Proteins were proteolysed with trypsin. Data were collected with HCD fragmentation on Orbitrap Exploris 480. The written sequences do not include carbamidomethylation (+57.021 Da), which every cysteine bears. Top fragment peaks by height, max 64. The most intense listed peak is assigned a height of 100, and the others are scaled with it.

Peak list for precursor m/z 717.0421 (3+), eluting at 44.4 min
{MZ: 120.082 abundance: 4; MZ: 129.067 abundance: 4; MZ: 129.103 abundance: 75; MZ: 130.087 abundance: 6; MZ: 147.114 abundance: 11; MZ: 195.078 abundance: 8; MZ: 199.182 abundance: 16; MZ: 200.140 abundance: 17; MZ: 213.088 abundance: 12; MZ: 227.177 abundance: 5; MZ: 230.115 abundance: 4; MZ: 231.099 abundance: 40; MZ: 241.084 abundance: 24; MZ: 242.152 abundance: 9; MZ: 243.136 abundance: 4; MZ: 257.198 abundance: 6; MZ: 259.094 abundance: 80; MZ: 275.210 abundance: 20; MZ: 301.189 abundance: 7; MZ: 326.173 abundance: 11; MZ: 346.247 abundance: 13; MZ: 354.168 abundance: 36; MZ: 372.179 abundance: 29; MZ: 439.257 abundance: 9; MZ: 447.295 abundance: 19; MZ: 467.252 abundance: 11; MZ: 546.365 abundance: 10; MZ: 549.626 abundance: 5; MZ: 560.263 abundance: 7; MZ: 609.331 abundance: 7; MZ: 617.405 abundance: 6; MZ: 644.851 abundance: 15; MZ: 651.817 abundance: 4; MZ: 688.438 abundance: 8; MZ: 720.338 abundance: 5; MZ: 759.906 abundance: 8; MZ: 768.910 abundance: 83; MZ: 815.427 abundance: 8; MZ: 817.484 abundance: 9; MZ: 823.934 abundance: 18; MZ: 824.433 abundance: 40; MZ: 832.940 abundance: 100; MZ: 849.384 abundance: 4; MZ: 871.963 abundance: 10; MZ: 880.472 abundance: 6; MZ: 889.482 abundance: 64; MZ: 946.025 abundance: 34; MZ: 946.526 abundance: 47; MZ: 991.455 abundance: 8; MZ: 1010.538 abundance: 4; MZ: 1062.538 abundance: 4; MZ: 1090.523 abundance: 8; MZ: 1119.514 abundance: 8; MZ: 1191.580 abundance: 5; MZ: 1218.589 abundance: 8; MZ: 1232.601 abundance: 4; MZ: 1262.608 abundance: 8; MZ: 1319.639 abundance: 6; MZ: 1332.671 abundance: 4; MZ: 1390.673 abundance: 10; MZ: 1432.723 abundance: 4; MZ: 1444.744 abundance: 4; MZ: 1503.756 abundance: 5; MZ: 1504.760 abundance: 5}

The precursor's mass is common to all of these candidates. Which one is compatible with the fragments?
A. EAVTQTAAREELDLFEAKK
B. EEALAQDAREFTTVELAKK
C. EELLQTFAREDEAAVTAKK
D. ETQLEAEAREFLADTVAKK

Option C. In terms of matched b and y ions, the counts are 4 for A, 6 for B, 17 for C and 6 for D.

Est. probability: 99%
Fragment assignments:
  832.940 y15++
  768.910 y14++
  259.094 b2
  129.103 y1-H2O
  889.482 y16++
  946.526 y17++ M+1
  231.099 a2
  824.433 y15-NH3++
  354.168 b3-H2O
  946.025 y17++
  372.179 b3
  241.084 b2-H2O
  275.210 y2
  447.295 y4
  823.934 y15-H2O++
  200.140 int. AK
  199.182 int. LL-CO
  644.851 y12++
  346.247 y3
  147.114 y1
  467.252 b4-H2O
  546.365 y5
  817.484 y8
  242.152 int. LQ
  759.906 y14-H2O++
  688.438 y7
  609.331 y11++
  301.189 int. TAK
  130.087 y1-NH3
  617.405 y6
  257.198 y2-H2O
  880.472 y16-H2O++
  227.177 int. LL
  120.082 imm F
  1010.538 y18++
  243.136 int. EL
  230.115 int. QT